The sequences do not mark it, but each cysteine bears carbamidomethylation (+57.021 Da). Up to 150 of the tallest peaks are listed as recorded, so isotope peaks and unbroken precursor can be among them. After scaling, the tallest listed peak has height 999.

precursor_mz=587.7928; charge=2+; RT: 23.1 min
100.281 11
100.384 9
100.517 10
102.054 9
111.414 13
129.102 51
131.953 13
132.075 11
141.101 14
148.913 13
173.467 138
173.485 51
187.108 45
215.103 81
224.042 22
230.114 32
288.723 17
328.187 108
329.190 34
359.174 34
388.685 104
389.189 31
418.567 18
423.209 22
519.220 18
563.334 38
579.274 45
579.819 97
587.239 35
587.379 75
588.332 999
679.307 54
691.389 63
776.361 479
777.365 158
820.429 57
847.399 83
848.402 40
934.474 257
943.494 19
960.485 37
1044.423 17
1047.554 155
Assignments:
679.307	y6
776.361	y7
388.685	y7^2+
847.399	y8
960.485	y9
215.103	b2
328.187	b3
129.102	y1-H2O
187.108	a2
329.190	b3 iso1
389.189	y7^2+ iso1
777.365	y7 iso1
848.402	y8 iso1
Interpretation: DVLAPPSTCSK (85%)
Modified residues: only the fixed ones
Chemical formula: C49H83N13O18S
Theoretical neutral mass: 1173.5700 Da
Explained intensity: 36%
From protein: Fe-S cluster assembly protein dre2 (dre2, B6JVP0)
Location: 199-209
Organism: Schizosaccharomyces japonicus

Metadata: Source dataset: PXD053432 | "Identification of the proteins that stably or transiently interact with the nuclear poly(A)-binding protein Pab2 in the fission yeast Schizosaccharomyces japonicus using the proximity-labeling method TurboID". Material from Schizosaccharomyces japonicus was analysed. Sample conditions: material: vegetative cells; genotype: Pab2-TurboID fusion; treatment: bait: Pab2-TurboID proximity labeling; extract: streptavidin enrichment of biotinylated proteins. Cleavage enzyme: trypsin. The instrument in this experiment was Orbitrap Fusion; ions were fragmented by HCD.